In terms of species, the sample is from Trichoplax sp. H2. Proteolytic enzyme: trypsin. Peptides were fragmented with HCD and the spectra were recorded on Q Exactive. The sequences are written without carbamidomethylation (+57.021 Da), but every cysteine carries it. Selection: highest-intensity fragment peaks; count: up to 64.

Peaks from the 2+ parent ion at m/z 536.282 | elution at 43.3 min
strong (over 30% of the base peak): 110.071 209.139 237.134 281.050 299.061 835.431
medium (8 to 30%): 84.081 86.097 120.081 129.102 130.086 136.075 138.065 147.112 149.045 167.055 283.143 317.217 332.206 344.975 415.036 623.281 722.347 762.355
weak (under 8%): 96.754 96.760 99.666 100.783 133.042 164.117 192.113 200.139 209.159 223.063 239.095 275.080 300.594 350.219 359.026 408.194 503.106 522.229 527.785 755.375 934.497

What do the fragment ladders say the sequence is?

The precursor appears at m/z 536.282 with charge 2+; its neutral mass is 1070.549 Da.

y series | from C-terminus | start H2O + H+ (19.018):
y1 147.112: +128.094 = K
y3 408.194: +261.082 = a gap, perhaps C(+57.02) + T, or M(+15.99) + N
y4 522.229: +114.035 = N
y5 623.281: +101.052 = T
y6 722.347: +99.066 = V
y7 835.431: +113.084 = L/I
y8 934.497: +99.066 = V
Difference between MH+ and the last y ion: 137.06 = H

b ladder, starting at 1.007 for a proton, read from the N-terminus:
b2 237.134: +236.127 = a gap, perhaps H + V
b3 350.219: +113.085 = L/I

Putting the steps together: HVLVTN<gap 261.082>K. This is not a full sequence. Read L as L or I.

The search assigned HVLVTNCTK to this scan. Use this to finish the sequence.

261.082 = C[Carbamidomethyl]T (calculated 261.078)
Peptide mass: 1070.554 Da (calculated).

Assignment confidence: 99%
Fragment assignments:
84.081 → imm(K-NH3)
86.097 → imm(L/I)
110.071 → imm(H)
129.102 → y1-H2O
130.086 → y1-NH3
133.042 → imm(C(cam))
147.112 → y1
209.139 → a2
237.134 → b2
275.080 → internal NC
332.206 → b3-H2O
350.219 → b3
408.194 → y3
522.229 → y4
623.281 → y5
722.347 → y6
835.431 → y7
934.497 → y8